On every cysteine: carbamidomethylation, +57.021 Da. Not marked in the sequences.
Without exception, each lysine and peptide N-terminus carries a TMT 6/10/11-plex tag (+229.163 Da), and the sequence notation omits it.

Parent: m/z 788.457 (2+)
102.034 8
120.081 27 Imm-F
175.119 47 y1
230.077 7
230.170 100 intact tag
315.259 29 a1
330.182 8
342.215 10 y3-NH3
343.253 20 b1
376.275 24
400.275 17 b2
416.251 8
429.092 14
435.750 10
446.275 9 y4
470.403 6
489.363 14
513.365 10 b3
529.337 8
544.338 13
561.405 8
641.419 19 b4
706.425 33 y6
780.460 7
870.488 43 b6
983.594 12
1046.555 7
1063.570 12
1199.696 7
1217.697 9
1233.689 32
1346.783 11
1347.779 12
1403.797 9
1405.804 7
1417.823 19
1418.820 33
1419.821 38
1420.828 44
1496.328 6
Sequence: LGLQNDLFSLAR (0.99)
Modified residues: only the fixed ones
Explained intensity: 48%
Bond coverage: 7 of 11
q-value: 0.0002
From protein: Aminopeptidase (Npepps, F1M9V7)
Taxon: Rattus norvegicus
Precursor neutral mass: 1574.899 Da
Residues the ladder does not order: N5-D6, L7-F8, S9-A11

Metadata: The sample was taken from Rattus norvegicus. Conditions of this sample: strain: INS-1E; material: cell lysate; medium: Krebs-Ringer bicarbonate HEPES buffer; multiplexed conditions: high glucose 16.7 mM and low glucose 2.5 mM at 5, 30 and 60 min. Digestion was done with trypsin. The mass spectrometer was LTQ Orbitrap Elite.